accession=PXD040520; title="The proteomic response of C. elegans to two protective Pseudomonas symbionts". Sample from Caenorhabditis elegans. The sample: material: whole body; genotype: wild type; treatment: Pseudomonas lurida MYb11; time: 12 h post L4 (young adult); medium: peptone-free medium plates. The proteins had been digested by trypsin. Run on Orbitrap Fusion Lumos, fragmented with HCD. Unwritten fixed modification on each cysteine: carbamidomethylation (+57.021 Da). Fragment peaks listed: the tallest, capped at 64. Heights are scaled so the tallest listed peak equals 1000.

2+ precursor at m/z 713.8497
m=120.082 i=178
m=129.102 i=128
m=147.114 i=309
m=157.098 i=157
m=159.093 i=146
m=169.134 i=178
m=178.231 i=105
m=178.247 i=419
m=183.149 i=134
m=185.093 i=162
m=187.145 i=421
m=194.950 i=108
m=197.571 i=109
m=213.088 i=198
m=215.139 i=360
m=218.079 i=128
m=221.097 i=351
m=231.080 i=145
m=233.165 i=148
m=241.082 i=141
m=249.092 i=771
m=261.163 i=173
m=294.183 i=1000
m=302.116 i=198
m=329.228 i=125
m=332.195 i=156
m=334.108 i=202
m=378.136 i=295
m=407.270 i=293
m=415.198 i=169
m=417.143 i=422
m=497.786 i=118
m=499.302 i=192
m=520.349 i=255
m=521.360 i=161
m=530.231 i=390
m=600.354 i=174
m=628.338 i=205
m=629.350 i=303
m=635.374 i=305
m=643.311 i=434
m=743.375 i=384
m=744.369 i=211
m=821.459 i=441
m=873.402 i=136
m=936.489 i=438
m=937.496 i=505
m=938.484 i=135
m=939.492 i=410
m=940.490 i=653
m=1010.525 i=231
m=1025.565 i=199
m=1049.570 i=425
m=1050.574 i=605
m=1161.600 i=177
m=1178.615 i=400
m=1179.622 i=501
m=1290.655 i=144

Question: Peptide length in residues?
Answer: The peptide has 11 residues.

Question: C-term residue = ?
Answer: It is lysine (K).

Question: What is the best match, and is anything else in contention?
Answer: M(+15.99)TELDWDLIFK
Assignment confidence: very strong

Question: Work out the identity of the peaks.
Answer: 147.114: y1 +K | 294.183: y2 +F | 407.270: y3 +I | 520.349: y4 +L | 635.374: y5 +D | 821.459: y6 +W | 936.489: y7 +D | 1049.570: y8 +L | 1178.615: y9 +E | 249.092: b2 +M(+15.99)T | 378.136: b3 +E | 129.102: y1-H2O | 185.093: b2-CH4SO | 231.080: b2-H2O | 221.097: a2 | 415.198: internal LDW | 417.143: internal DWD | 530.231: internal LDWD | 120.082: Imm-F | 159.093: Imm-W | 937.496: y7 M+1 | 1179.622: y9 M+1

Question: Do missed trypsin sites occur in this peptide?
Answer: None were missed.

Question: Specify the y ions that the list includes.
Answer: y1, y2, y3, y4, y5, y6, y7, y8 and y9.

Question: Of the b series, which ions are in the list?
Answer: b2 and b3.